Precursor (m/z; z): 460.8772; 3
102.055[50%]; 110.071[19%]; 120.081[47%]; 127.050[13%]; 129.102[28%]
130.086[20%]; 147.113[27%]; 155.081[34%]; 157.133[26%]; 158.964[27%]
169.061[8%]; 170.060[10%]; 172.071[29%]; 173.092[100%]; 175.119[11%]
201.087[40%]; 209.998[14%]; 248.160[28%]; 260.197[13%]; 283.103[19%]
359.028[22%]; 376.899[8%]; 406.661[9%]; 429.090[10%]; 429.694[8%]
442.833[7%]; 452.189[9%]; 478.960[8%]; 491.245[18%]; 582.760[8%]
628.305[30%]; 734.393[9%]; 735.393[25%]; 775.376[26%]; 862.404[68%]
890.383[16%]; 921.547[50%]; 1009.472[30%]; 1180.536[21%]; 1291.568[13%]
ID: AEGNFSFHNETK (0.99)
Elemental formula: C60H85N17O21
Theoretical neutral mass: 1379.6106 Da
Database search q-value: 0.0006
Residues the ladder does not order: A1-E2, G3-N4, N9-E10
Peak assignments:
147.113  y1
248.160  y2
491.245  y4
628.305  y5
775.376  y6
862.404  y7
1009.472  y8
1180.536  y10
201.087  b2
890.383  b8
129.102  y1-H2O
130.086  y1-NH3
1291.568  y11-H2O
173.092  a2
172.071  GN internal
102.055  imm E
110.071  imm H
120.081  imm F

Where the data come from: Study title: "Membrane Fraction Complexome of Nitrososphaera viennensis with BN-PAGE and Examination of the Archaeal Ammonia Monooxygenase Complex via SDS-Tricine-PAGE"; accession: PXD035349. Sample source (organism): Nitrososphaera viennensis EN76. Sample conditions: strain: EN76; material: membrane fraction; medium: freshwater medium with ammonium chloride and pyruvate; setting: continuous bioreactor culture; extract: n-dodecyl-beta-D-maltoside solubilised membrane proteins, gel bands. Peptides were generated by digestion with trypsin. Measurements were performed with Q Exactive HF as the instrument. Charge deconvolution was applied to those fragments whose charge was readable.